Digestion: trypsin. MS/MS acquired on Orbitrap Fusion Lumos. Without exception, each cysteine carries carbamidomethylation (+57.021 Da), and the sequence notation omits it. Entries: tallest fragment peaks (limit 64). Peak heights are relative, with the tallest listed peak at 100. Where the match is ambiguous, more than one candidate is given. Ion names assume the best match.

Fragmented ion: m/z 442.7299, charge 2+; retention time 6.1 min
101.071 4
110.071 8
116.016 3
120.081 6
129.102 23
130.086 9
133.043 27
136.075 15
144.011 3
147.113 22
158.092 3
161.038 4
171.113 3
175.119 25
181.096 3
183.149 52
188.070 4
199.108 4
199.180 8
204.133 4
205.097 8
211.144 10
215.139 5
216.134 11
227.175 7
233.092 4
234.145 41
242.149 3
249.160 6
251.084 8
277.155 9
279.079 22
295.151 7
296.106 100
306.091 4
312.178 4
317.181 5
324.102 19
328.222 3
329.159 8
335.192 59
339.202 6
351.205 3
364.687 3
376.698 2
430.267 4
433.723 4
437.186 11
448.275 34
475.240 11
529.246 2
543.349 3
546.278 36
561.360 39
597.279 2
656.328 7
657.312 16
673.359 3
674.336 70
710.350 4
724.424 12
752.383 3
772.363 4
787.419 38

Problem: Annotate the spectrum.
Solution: 296.11 a_2+; 335.19 y_3+; 234.15 y_2+; 561.36 y_5+; 448.28 y_4+; 133.04 a_1+; 129.10 y_1-H2O+; 147.11 y_1+; 324.10 b_2+; 136.08 Y immonium; 724.42 y_6+; 437.19 b_3+; 216.13 y_2-H2O+; 130.09 y_1-NH3+; 277.16 int YI; 199.18 int II-CO; 227.18 int II; 249.16 int YI-CO; 317.18 y_3-H2O+; 215.14 int IT; 430.27 y_4-H2O+; 433.72 p-H2O++; 306.09 b_2-H2O+; 543.35 y_5-H2O+; 328.22 int IIT

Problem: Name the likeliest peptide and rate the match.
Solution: {"CYIITSK": "99%"}

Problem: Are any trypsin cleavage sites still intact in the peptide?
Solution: Zero missed sites.

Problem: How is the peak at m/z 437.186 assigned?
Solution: Ion b_3+ is the peak at m/z 437.186: the first 3 residues (CYI), charge 1+.

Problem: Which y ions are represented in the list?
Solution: y1, y2, y3, y4, y5 and y6.